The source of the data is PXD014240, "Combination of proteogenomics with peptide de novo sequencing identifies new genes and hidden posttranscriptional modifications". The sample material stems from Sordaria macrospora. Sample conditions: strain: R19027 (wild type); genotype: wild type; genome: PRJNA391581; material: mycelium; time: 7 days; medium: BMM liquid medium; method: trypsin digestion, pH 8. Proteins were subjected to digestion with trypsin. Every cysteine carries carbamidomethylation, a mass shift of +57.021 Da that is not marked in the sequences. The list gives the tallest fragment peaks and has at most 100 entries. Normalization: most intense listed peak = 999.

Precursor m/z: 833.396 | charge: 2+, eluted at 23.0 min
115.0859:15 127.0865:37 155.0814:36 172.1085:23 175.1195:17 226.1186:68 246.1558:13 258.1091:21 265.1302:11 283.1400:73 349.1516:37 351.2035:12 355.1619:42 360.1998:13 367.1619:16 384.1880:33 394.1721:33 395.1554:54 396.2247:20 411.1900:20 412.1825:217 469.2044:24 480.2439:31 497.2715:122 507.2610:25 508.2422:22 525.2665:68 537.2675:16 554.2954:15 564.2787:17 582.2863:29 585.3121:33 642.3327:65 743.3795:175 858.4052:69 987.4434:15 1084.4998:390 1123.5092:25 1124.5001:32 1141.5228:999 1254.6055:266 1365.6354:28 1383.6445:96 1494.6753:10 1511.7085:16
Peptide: GPQEIGPEDTGPQNAR
Confidence: high
Modifications: none
Matched intensity: 94%
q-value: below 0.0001
Source protein: Uncharacterized protein (SMACR_00183, A0A8S9A7U9)
Position in protein: 460-475
Taxon: Sordaria macrospora
Order taken from the database: G1-P2, P12-Q13
Peak assignments: {"y11": 1141.5228, "y10": 1084.4998, "y12": 1254.6055, "b4": 412.1825, "y7": 743.3795, "a5": 497.2715, "y13": 1383.6445, "b3": 283.1400, "y8": 858.4052, "b5": 525.2665, "internal PQ": 226.1186, "y6": 642.3327, "b4-NH3": 395.1554, "internal PQE": 355.1619, "a2": 127.0865, "b2": 155.0814, "y5": 585.3121, "a4": 384.1880, "b4-H2O": 394.1721, "y11-NH3": 1124.5001, "b6": 582.2863, "y13-H2O": 1365.6354, "b5-H2O": 507.2610, "y11-H2O": 1123.5092, "b5-NH3": 508.2422, "internal QE": 258.1091, "y1": 175.1195, "b6-H2O": 564.2787, "y14": 1511.7085, "a6": 554.2954, "y9": 987.4434, "y2": 246.1558, "y3": 360.1998, "b3-H2O": 265.1302, "y14-NH3": 1494.6753}